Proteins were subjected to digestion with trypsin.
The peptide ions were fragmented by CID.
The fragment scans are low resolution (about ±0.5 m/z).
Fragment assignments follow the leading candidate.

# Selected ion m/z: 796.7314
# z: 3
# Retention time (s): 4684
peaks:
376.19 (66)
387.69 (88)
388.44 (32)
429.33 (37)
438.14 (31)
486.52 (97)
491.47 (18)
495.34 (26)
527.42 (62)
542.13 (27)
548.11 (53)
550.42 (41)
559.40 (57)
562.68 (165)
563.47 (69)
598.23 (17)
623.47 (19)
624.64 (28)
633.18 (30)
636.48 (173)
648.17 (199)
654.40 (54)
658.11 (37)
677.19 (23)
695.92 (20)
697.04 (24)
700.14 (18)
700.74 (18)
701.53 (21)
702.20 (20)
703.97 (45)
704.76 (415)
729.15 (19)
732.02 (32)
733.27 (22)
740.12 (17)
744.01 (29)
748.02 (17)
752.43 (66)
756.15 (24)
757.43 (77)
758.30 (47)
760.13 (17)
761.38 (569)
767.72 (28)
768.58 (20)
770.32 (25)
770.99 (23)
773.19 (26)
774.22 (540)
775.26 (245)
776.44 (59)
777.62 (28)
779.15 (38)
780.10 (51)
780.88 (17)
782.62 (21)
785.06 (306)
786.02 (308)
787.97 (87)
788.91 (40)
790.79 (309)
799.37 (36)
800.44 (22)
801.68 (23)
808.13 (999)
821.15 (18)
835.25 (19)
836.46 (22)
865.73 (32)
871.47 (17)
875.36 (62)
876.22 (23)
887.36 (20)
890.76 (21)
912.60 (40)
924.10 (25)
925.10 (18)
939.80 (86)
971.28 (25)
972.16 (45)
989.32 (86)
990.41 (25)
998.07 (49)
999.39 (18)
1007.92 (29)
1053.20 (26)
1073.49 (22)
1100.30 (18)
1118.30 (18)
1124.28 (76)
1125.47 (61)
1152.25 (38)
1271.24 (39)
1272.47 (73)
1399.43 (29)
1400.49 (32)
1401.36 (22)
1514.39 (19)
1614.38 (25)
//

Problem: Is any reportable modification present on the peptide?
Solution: Yes: a TMT 6/10/11-plex tag on the N-terminus and a TMT 6/10/11-plex tag on K17.

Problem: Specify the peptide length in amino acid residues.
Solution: 17 amino acid residues.

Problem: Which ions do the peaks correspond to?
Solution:
376.19,y_1
387.69,y_5 2+
548.11,y_3
562.68,b_8 2+
636.48,b_9 2+
677.19,y_4
774.22,y_5
775.26,y_5 iso1
790.79,prec-H2O 3+
808.13,b_12 2+
875.36,y_6
876.22,y_6 iso1
989.32,y_7
990.41,y_7 iso1
1124.28,b_8
1125.47,b_8 iso1
1399.43,b_10
1400.49,b_10 iso1

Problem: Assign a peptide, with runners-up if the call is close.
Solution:
  (+229.16)-ALSMYEEAFQNTPEGDK(+229.16) [99%]